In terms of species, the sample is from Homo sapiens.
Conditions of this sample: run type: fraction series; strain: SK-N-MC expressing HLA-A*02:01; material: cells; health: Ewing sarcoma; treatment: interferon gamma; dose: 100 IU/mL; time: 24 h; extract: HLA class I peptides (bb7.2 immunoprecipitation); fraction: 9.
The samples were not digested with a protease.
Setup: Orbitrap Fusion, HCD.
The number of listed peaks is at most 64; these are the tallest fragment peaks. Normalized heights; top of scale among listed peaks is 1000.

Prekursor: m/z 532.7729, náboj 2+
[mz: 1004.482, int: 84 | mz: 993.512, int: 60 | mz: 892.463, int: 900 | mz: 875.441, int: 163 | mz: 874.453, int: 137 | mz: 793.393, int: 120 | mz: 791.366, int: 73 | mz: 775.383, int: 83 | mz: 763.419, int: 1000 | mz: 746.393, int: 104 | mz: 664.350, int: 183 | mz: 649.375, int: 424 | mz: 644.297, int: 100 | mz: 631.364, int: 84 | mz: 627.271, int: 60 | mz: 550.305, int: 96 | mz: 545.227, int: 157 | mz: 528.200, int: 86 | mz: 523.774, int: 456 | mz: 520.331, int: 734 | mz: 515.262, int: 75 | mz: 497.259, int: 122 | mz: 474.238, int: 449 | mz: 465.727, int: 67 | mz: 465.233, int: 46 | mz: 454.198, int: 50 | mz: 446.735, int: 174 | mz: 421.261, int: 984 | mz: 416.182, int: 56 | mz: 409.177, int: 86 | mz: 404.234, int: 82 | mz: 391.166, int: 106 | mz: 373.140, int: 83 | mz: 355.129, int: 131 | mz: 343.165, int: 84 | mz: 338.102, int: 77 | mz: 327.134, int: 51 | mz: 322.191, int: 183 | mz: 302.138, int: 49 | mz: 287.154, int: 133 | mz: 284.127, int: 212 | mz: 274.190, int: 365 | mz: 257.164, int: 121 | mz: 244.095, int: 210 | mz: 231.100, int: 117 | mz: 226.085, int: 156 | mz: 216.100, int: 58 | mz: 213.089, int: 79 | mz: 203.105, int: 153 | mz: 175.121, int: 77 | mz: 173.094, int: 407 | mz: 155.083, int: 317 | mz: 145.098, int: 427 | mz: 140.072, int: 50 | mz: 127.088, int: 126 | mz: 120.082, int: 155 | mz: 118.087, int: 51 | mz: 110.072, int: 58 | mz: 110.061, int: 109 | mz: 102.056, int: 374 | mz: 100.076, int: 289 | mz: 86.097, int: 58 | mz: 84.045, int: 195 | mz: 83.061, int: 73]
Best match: ATENEVFRV (confidence 99%)
PTMs: none; Chemical formula: C46H73N13O16; Monoisotopic mass: 1063.5298 Da; Mass error: +1.3 ppm; Matched intensity: 85%; Cleavages seen: 8 of 8; Source protein: Gamma-interferon-inducible protein 16 (IFI16, Q16666); Protein's organism: Homo sapiens; Observed mass: 1063.531 Da
Identified fragments: 118.087 y1 | 274.190 y2 | 421.261 y3 | 520.331 y4 | 649.375 y5 | 763.419 y6 | 892.463 y7 | 446.735 y7^2+ | 993.512 y8 | 497.259 y8^2+ | 173.094 b2 | 302.138 b3 | 416.182 b4 | 545.227 b5 | 644.297 b6 | 791.366 b7 | 474.238 b8^2+ | 100.076 y1-H2O | 257.164 y2-NH3 | 404.234 y3-NH3 | 631.364 y5-H2O | 746.393 y6-NH3 | 874.453 y7-H2O | 875.441 y7-NH3 | 155.083 b2-H2O | 284.127 b3-H2O | 528.200 b5-NH3 | 627.271 b6-NH3 | 465.233 b8-H2O^2+ | 465.727 b8-NH3^2+ | 145.098 a2 | 523.774 parent-H2O^2+ | 203.105 int TE-CO | 213.089 int TE-H2O | 216.100 int EN-CO | 226.085 int EN-H2O | 231.100 int TE | 244.095 int EN | 343.165 int NEV | 355.129 int ENE-H2O | 373.140 int ENE | 84.045 E-H2O immonium | 102.056 E immonium | 120.082 F immonium